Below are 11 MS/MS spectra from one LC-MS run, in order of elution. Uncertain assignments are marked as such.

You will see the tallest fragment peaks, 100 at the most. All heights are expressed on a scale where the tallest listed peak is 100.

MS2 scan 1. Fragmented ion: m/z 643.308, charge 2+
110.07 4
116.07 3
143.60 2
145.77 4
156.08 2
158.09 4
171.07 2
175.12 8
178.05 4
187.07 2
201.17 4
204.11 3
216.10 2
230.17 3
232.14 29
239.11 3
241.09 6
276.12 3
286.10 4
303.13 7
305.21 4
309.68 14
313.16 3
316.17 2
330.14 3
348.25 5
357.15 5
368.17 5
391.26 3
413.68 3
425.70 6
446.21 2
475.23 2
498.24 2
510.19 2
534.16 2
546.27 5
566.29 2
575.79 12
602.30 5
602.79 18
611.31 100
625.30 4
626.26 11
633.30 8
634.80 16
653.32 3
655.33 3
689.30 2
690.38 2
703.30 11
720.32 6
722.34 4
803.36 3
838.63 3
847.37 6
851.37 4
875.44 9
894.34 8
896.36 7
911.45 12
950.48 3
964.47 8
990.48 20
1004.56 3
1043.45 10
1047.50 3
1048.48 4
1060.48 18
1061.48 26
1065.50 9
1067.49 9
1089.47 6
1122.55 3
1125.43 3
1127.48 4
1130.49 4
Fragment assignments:
ion	m/z
y1 +R	175.12
y2 +G	232.14
y5 +GAD	475.23
y6 +A	546.27
y7 +S	633.30
y8 +S	720.32
b2 +[TMTpro]-NM[Oxidation]	566.29
b3 +S	653.32
y1-17	158.09
y3-17	330.14
y8-17	703.30
b4-18	722.34
b6-17	851.37
b8-64	990.48
a1	391.26
p-17^2+	634.80
intact tag	305.21
Likeliest peptide: [TMTpro]-NM[Oxidation]SSAGADGR (prob. 80%)

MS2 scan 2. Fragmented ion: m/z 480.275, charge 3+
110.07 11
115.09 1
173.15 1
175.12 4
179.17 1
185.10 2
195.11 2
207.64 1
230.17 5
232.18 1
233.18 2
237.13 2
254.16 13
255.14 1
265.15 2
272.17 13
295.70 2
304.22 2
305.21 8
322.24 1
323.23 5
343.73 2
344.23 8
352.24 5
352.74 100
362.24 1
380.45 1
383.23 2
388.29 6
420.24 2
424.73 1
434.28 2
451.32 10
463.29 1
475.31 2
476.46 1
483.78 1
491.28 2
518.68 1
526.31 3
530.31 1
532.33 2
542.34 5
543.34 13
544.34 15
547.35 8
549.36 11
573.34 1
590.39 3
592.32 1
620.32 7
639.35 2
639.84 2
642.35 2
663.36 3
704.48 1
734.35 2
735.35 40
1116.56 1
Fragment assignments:
ion	m/z
y1 +K[TMTpro]	451.32
y2^2+ +R	304.22
y3 +P	704.48
y3^2+	352.74
b1 +[TMTpro]-G	362.24
b2 +E	491.28
b3 +E	620.32
b4 +D	735.35
y2-17	590.39
y2-17^2+	295.70
y3-17^2+	344.23
a2	463.29
a3	592.32
internal PR	254.16
intact tag	305.21
Likeliest peptide: [TMTpro]-GEEDPRK[TMTpro] (prob. 90%)
Organism: Homo sapiens

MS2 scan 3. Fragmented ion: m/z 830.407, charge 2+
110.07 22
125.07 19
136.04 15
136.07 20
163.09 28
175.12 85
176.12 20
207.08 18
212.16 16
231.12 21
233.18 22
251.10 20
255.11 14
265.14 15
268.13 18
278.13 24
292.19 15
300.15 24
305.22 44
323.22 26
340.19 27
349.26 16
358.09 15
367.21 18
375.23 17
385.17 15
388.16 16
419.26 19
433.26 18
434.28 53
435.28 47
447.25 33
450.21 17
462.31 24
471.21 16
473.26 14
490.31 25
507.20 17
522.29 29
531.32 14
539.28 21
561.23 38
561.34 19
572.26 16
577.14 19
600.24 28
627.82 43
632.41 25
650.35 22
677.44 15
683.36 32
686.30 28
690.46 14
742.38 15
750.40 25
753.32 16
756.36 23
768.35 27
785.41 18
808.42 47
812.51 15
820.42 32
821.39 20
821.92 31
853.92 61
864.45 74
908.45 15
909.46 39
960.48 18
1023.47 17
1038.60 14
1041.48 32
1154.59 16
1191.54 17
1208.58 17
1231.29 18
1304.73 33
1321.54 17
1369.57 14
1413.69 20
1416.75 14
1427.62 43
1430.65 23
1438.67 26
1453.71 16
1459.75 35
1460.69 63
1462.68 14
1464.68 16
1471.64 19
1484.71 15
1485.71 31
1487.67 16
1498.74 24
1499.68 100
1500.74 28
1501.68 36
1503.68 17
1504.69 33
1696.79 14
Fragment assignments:
ion	m/z
y1 +R	175.12
y7	768.35
y9 +C[Carbamidomethyl]I	1041.48
b1 +[TMTpro]-N	419.26
b11	1485.71
y9-18	1023.47
a2	462.31
p-18^2+	821.39
imm. Y	136.07
Likeliest peptide: [TMTpro]-NAEC[Carbamidomethyl]INTAGSYR (prob. 90%)
Organism: Homo sapiens

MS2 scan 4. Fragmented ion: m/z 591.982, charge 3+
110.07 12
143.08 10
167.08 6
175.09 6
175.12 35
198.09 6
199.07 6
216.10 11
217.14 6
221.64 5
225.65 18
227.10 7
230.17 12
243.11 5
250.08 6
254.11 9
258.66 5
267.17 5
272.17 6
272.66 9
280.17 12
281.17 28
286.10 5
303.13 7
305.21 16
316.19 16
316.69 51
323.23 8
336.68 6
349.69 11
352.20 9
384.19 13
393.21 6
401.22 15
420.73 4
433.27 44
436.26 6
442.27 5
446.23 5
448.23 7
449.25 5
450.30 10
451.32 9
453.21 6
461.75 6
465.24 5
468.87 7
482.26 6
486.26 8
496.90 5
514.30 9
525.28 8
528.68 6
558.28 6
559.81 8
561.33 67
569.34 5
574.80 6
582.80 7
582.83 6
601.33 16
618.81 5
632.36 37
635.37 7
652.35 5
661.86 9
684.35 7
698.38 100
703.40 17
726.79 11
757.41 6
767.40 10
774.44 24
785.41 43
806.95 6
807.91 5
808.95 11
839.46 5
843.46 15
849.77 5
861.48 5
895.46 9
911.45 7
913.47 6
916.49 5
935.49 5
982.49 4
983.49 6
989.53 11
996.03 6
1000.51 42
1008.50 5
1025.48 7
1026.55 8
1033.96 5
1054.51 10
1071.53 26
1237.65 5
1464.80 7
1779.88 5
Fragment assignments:
ion	m/z
y1 +R	175.12
y3 +PE	401.22
y4 +L	514.30
y5 +S	601.33
y6 +P	698.38
y6^2+	349.69
y7 +S	785.41
y7^2+	393.21
y8 +Q	913.47
y9 +S	1000.51
y10 +A	1071.53
b1 +[TMTpro]-Q	433.27
b2 +Q	561.33
b3 +A	632.36
b4 +A	703.40
b5 +A	774.44
b6 +S	861.48
b7 +Q	989.53
y3-17	384.19
y7-18	767.40
y8-18	895.46
y8-18^2+	448.23
y9-18	982.49
y9-17	983.49
y10-17	1054.51
b5-17	757.41
b6-18	843.46
internal AA	143.08
internal SQ-18	198.09
internal SQ	216.10
intact tag	305.21
Likeliest peptide: [TMTpro]-QQAAASQSPSLPER (prob. 99%)
Organism: Homo sapiens

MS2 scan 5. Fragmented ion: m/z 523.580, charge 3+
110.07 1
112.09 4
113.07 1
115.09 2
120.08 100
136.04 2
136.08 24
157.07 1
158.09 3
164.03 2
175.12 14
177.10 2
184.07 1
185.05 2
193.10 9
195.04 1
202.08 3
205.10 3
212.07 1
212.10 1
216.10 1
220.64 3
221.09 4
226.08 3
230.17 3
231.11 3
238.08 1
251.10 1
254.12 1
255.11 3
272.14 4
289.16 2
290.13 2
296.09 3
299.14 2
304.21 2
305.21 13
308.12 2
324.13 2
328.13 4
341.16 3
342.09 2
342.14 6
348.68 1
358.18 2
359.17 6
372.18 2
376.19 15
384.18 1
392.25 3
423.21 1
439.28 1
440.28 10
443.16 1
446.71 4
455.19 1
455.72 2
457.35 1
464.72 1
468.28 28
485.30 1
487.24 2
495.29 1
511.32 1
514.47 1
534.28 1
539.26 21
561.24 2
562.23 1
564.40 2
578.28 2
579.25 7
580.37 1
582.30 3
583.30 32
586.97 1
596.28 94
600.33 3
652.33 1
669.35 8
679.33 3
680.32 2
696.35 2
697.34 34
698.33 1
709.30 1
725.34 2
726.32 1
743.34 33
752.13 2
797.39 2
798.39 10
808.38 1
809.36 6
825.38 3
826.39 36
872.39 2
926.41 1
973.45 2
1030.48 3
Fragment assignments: no assignments
Likeliest peptide: no reliable match

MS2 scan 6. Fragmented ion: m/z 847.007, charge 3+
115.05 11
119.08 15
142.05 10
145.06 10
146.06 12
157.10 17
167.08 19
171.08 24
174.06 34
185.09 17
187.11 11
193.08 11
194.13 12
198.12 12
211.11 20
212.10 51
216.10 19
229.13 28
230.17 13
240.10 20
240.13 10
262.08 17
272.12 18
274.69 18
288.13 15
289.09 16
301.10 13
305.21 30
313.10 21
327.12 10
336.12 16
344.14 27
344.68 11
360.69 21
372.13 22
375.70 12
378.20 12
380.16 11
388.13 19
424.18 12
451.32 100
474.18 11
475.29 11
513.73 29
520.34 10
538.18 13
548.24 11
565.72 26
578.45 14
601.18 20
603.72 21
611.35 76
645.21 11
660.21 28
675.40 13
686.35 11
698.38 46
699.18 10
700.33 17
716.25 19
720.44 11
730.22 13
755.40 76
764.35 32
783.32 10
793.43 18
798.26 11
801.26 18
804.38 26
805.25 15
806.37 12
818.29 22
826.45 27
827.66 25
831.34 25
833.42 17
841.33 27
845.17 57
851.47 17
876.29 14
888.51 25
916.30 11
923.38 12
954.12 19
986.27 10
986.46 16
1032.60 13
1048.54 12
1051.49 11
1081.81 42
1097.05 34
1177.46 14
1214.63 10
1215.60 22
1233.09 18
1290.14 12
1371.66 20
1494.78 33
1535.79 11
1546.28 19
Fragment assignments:
ion	m/z
y1 +K[TMTpro]	451.32
y2 +C[Carbamidomethyl]	611.35
y3 +S	698.38
y4 +G	755.40
y4^2+	378.20
y5 +A	826.45
y6 +C[Carbamidomethyl]	986.46
b1 +[Acetyl]-M	174.06
b5	660.21
b6-17	730.22
a1	146.06
p-17^3+	841.33
internal AGS	216.10
internal C[Carbamidomethyl]AG	289.09
internal PNC[Carbamidomethyl]	372.13
intact tag	305.21
Likeliest peptide: [Acetyl]-MDPNC[Carbamidomethyl]SC[Carbamidomethyl]AAGVSC[Carbamidomethyl]TC[Carbamidomethyl]AGSC[Carbamidomethyl]K[TMTpro] (prob. 90%)
Organism: Homo sapiens

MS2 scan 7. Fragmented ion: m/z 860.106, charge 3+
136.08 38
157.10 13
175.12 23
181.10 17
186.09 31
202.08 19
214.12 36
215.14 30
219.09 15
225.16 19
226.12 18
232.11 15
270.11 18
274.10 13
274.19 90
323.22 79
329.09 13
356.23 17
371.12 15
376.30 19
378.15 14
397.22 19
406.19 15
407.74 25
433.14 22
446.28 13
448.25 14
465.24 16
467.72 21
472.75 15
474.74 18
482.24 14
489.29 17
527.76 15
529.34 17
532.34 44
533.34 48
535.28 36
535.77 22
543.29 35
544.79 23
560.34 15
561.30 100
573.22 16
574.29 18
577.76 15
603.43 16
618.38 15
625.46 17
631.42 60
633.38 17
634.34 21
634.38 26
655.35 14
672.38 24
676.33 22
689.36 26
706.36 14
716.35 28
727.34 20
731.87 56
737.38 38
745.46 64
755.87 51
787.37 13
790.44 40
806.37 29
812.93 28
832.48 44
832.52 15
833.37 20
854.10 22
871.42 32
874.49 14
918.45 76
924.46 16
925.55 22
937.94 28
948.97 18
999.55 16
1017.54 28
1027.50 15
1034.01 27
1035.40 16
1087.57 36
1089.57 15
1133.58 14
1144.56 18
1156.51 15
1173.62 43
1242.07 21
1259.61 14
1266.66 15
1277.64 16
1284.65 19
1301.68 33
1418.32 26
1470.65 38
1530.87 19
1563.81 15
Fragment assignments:
ion	m/z
y1 +R	175.12
y2 +V	274.19
y5 +GTE	561.30
y6 +D	676.33
y8 +LE	918.45
y9 +V	1017.54
y11 +GV	1173.62
y12 +Q	1301.68
b2 +[TMTpro]-VQ	532.34
b3 +V	631.42
b4 +N	745.46
b5 +S	832.48
b9	1277.64
y5-18	543.29
y12-17	1284.65
p-18^3+	854.10
Likeliest peptide: [TMTpro]-VQVNSEGC[Carbamidomethyl]VQGVVLEDGTEVR (prob. 99%)
Organism: Homo sapiens

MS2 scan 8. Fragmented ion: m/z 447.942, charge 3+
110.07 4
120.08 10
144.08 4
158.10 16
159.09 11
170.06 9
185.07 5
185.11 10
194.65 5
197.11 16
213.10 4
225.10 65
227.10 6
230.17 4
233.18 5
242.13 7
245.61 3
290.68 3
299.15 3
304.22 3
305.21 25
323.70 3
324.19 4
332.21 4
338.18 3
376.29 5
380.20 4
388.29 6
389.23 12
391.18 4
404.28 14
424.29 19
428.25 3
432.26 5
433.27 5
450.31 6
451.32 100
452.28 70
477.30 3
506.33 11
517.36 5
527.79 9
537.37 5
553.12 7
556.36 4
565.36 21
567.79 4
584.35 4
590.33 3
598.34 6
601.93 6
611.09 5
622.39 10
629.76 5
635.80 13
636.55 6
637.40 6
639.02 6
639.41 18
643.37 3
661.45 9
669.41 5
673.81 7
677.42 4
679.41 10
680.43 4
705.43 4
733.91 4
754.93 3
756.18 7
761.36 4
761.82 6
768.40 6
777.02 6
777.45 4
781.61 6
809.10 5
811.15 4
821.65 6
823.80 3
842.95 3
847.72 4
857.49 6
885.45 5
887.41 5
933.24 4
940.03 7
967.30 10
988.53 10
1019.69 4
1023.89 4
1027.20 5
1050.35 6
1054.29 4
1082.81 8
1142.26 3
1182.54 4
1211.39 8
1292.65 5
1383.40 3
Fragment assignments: no assignments
Likeliest peptide: none found

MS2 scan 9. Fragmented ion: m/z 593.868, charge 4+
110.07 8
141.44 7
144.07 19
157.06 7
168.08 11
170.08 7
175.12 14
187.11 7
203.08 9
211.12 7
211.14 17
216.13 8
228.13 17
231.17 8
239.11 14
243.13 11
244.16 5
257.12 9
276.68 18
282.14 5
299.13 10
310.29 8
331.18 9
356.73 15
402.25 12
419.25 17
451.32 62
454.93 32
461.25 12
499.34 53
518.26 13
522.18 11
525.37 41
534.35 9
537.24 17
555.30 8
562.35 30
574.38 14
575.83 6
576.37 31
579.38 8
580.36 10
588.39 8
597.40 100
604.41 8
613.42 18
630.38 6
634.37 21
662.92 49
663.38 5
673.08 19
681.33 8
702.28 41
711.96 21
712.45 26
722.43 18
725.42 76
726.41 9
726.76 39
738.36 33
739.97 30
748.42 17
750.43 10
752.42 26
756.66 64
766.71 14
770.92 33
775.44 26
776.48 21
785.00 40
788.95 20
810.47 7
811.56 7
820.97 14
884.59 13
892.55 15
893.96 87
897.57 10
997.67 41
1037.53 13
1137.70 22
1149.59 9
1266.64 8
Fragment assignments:
ion	m/z
y1 +K[TMTpro]	451.32
y2 +E	580.36
b2 +[TMTpro]-K[TMTpro]F	884.59
b3 +I	997.67
b3^2+	499.34
b5^2+ +PV	597.40
b6^2+ +M	662.92
b7^2+ +V	712.45
b8^2+ +Q	776.48
y2-18	562.35
y4-18^2+	402.25
b5-18^2+	588.39
Likeliest peptide: [TMTpro]-K[TMTpro]FIPVMVQQLEK[TMTpro] (prob. 95%)
Organism: Homo sapiens

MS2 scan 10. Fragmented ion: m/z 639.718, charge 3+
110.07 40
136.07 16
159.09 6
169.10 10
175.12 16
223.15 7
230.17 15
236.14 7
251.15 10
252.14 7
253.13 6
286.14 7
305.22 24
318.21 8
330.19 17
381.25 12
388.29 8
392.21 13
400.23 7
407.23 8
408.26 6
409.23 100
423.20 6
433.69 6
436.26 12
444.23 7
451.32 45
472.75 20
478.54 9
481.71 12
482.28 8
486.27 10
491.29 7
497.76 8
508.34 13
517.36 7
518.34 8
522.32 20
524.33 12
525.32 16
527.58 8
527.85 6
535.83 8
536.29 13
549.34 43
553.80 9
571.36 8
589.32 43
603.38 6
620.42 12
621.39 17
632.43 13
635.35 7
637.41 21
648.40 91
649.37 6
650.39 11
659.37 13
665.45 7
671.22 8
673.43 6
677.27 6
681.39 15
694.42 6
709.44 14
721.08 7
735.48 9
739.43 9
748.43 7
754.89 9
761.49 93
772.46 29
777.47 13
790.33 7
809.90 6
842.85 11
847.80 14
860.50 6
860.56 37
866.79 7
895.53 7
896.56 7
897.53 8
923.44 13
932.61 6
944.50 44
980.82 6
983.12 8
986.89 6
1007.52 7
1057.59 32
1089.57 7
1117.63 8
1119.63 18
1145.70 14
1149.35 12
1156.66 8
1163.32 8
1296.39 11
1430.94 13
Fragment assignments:
ion	m/z
y1 +R	175.12
y3 +PH	409.23
y4 +I	522.32
y5 +H	659.37
y5^2+	330.19
y6 +L	772.46
y8 +GD	944.50
y8^2+	472.75
y9 +L	1057.59
y10 +V	1156.66
b1 +[TMTpro]-M	436.26
b2 +L	549.34
b3 +V	648.40
b4 +L	761.49
b5 +V	860.56
b8 +LGD	1145.70
y3-17	392.21
a1	408.26
a3	620.42
internal LH-28	223.15
internal LH	251.15
internal LGD	286.14
internal GDLH	423.20
imm. H	110.07
Likeliest peptide: [TMTpro]-MLVLVLGDLHIPHR (prob. 99%)
Organism: Homo sapiens

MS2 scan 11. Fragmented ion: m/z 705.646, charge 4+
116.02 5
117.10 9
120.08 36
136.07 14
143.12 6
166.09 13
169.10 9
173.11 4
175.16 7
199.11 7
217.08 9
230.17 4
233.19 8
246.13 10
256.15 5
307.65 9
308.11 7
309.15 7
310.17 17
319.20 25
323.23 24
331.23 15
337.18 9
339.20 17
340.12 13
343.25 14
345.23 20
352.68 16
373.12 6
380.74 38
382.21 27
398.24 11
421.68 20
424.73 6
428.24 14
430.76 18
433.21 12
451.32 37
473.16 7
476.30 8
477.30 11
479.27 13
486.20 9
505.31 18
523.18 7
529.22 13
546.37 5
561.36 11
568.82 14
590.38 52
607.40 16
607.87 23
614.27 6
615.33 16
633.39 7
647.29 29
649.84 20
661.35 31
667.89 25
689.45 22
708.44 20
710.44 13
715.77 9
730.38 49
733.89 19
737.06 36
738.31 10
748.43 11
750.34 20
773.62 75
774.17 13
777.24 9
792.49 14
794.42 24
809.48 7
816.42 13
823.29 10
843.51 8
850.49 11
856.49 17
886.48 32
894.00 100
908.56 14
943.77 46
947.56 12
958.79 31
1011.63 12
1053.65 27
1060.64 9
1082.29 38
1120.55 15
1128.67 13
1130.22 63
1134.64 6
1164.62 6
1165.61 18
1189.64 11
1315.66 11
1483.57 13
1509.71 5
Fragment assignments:
ion	m/z
y1 +K[TMTpro]	451.32
y2^2+ +W	319.20
y3 +A	708.44
y5 +TV	908.56
b2 +[TMTpro]-AT	477.30
b3 +L	590.38
b4 +V	689.45
y7-18	1060.64
y9-18^2+	607.87
imm. F	120.08
imm. Y	136.07
Likeliest peptide: [TMTpro]-ATLVC[Carbamidomethyl]LISDFYPGAVTVAWK[TMTpro] (prob. 85%)

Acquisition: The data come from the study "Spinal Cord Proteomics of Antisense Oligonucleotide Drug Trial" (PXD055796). The sample originates from Homo sapiens. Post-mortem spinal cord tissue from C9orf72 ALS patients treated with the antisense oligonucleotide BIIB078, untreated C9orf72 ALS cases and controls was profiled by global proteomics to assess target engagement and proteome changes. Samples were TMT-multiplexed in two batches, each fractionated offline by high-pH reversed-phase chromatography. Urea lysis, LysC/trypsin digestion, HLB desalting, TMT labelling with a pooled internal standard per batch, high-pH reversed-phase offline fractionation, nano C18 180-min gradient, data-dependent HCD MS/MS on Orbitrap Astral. Sample conditions: run type: fraction series; material: spinal cord tissue; extract: high-pH reversed-phase peptide fraction; fraction: 49. Digestion protease: trypsin. Setup: Orbitrap Astral, HCD.